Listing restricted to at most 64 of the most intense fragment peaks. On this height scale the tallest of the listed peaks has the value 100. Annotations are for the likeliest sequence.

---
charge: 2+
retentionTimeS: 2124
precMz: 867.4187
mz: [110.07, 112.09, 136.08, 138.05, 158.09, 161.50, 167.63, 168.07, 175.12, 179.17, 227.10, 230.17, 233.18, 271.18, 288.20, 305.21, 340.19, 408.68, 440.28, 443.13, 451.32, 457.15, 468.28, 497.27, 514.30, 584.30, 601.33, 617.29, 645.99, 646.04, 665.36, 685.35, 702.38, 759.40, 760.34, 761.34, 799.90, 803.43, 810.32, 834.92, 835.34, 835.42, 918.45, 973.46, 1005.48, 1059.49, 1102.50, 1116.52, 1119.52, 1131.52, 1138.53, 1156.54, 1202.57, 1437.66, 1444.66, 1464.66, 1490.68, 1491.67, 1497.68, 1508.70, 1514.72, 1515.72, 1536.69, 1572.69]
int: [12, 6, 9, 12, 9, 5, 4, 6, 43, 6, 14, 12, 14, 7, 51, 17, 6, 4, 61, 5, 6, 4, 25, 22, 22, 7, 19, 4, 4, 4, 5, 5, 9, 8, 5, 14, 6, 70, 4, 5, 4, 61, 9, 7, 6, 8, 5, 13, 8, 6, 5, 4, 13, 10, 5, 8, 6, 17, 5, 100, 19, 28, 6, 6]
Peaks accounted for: 175.12 is y1, 288.20 is y2, 514.30 is y4, 601.33 is y5, 702.38 is y6, 803.43 is y7, 918.45 is y8, 1005.48 is y9, 1119.52 is y10, 468.28 is b1, 158.09 is y1-NH3, 271.18 is y2-NH3, 497.27 is y4-NH3, 584.30 is y5-NH3, 685.35 is y6-NH3, 1102.50 is y10-NH3, 1202.57 is y11-CH4SO, 665.36 is b3-CH4SO, 1156.54 is b8-CH4SO, 440.28 is a1, 835.42 is parent-CH4SO++, 227.10 is internal PE, 340.19 is internal PEL, 112.09 is imm(R-NH3), 136.08 is imm(Y), 305.21 is whole tag
Peptide call: (+304.21)-YM(+15.99)NSDTTSPELR
Certainty: very high
Modifications: a TMTpro tag on the N-terminus and oxidation on M2 | Elemental formula: C66[13C]7H117N17[15N]2O27S | Mass error: -2.0 ppm | Intensity explained: 56% | Bond coverage: 10 of 11 | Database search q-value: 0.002 | Protein's organism: Homo sapiens | Observed mass: 1732.823 Da | Order taken from the database: P9-E10

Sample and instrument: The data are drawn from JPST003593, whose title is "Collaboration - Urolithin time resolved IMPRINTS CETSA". The sample material stems from Homo sapiens. Sample conditions: strain: HEK293; material: cells; fraction: 2. The protease here was trypsin. Instrument: Q Exactive, HCD.